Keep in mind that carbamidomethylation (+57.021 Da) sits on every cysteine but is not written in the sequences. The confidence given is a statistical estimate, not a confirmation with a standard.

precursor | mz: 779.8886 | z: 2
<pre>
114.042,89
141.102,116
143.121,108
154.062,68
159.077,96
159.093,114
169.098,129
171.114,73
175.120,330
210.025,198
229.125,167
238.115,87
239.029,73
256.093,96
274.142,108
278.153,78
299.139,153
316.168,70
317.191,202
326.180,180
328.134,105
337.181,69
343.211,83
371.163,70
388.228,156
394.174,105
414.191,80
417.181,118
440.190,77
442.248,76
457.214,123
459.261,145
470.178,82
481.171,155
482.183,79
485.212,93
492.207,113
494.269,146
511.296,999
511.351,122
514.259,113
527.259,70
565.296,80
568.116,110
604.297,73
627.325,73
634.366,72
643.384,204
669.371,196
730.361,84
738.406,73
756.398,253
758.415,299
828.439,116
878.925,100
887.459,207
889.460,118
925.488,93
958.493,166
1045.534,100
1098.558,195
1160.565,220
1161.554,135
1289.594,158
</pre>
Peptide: VGLEDSAEDLAAAAAR
Certainty: very strong
Other candidates: -
Modifications: none; Mass error: -0.5 ppm; Intensity explained: 30%; Backbone bonds with an ion: 12 of 15; Protein's organism: Chlamydomonas reinhardtii; Precursor neutral mass: 1557.763 Da; Stretches of unproven order: G2-L3, L10-A11
Peaks accounted for: 175.120 -> y1 | 229.125 -> y2-NH3 | 317.191 -> y3 | 388.228 -> y4 | 442.248 -> y5-NH3 | 459.261 -> y5 | 514.259 -> b5 | 643.384 -> y7 | 730.361 -> y15(2+) | 758.415 -> y8 | 887.459 -> y9 | 958.493 -> y10 | 1045.534 -> y11 | 1160.565 -> y12 | 1289.594 -> y13

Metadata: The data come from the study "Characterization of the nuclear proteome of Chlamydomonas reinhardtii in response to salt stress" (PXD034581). Derived from Chlamydomonas reinhardtii. Recorded for this sample: strain: CC-503 cw92 mt+; material: cells; extract: nuclear proteins; medium: TAP medium; time: 24 h. Proteins were subjected to digestion with trypsin. For these measurements the instrument was maXis.